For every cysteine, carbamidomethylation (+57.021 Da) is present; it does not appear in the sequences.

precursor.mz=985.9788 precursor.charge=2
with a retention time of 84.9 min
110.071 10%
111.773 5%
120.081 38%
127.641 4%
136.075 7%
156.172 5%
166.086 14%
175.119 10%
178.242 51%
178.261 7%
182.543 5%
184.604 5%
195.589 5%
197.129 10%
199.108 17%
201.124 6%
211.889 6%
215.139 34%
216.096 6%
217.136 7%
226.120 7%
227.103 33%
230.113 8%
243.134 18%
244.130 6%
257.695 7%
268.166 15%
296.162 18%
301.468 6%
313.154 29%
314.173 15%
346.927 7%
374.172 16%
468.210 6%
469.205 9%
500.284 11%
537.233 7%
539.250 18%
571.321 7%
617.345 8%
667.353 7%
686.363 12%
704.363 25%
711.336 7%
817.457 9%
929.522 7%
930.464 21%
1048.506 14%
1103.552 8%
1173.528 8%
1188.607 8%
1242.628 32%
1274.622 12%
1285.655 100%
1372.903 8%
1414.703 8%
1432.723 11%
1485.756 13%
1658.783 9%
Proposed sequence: EIAATNEPPHTLASPEFF (90%)
PTMs: none; Calculated monoisotopic mass: 1969.9422 Da; Mass error: +0.5 ppm; Share of listed intensity explained: 39%; Cleavages seen: 8 of 17; Cleavage: one end was not made by the enzyme; Residues the ladder does not order: E1-I2, A4-E7, H10-L12, A13-S14, P15-E16
Fragment matches:
| m/z | ion |
|---|---|
| 110.071 | H immonium |
| 120.081 | F immonium |
| 166.086 | y1 |
| 215.139 | a2 |
| 226.120 | int. AAT-18 |
| 243.134 | b2 |
| 244.130 | int. AAT |
| 296.162 | b3-18 |
| 313.154 | y2 |
| 314.173 | b3 |
| 374.172 | int. PEF |
| 539.250 | y4 |
| 617.345 | int. PPHTLA |
| 711.336 | b7-18 |
| 1048.506 | y9 |
| 1242.628 | y11 |
| 1274.622 | b12 |
| 1414.703 | b14-18 |
| 1432.723 | b14 |
| 1658.783 | b16 |

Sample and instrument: Sample species: Moorella thermoacetica ATCC 39073. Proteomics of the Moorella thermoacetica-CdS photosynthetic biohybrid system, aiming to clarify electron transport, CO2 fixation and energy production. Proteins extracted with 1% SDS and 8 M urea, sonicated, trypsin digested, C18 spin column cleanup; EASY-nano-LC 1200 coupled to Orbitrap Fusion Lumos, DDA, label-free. Proteolysis was carried out with trypsin. MS2 spectra: HCD, acquired on Orbitrap Fusion Lumos.